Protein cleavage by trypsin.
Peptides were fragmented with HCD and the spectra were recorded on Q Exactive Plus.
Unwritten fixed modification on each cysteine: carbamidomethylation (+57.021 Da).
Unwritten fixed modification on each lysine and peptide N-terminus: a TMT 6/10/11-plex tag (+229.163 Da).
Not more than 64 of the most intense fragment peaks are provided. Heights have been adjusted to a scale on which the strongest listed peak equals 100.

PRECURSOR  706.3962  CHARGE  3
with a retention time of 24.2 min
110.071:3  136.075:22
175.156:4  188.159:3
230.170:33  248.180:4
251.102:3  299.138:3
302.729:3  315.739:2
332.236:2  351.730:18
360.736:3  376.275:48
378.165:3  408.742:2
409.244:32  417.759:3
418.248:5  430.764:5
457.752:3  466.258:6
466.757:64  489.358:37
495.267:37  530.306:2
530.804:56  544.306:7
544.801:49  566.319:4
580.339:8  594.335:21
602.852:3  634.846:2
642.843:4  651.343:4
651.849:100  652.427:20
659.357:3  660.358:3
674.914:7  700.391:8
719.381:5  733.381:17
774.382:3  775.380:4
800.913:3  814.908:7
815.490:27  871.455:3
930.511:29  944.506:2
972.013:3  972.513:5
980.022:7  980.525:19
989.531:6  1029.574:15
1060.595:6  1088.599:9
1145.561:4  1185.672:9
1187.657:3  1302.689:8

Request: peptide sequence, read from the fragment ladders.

The precursor m/z of 706.3962 at charge 3+ translates to a neutral mass of 2116.167 Da.

The y series goes from the C-terminus, and its starting value is water plus a proton (19.018):
y1 376.275: +357.257 = K(+229.16)
y2 489.358: +113.083 = L/I
y3 652.427: +163.069 = Y
y4 815.490: +163.063 = Y
y5 930.511: +115.021 = D
y6 1029.574: +99.063 = V
y ion 1185.672: +156.098 = a gap that could be R, or G + V
Delta (MH+ - last y): 931.50 = a gap of unknown composition

b series, N-terminal end first, starting from the mass of a proton (1.007):
b ion 989.531: +988.524 = a gap of unknown composition
b ion 1088.599: +99.068 = V
b ion 1187.657: +99.058 = V
b ion 1302.689: +115.032 = D

Joining the ladders at b 989.531 and y 1185.672: 57.02 = G

Result: <931.50>GVVDYYLK, incomplete where a mass is shown. L stands for leucine or isoleucine, which have the same mass.

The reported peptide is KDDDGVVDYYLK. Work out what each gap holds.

931.50 = (tmt)-K(tmt)DDD (calculated 931.502)
Its calculated mass is 2116.166 Da, and the precursor gives 2116.167.

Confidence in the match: almost certain, 99%
Peak identities: 136.075 immonium Y | 230.170 intact tag | 351.730 b2²⁺ | 376.275 y1 | 378.165 int(VDY) | 409.244 b3²⁺ | 457.752 b4-H2O²⁺ | 466.757 b4²⁺ | 489.358 y2 | 495.267 b5²⁺ | 544.801 b6²⁺ | 594.335 b7²⁺ | 642.843 b8-H2O²⁺ | 651.849 b8²⁺ | 652.427 y3 | 700.391 p-H2O³⁺ | 733.381 b9²⁺ | 814.908 b10²⁺ | 815.490 y4 | 871.455 b11²⁺ | 930.511 y5 | 989.531 b5 | 1029.574 y6 | 1060.595 a6 | 1088.599 b6 | 1185.672 y8 | 1187.657 b7 | 1302.689 b8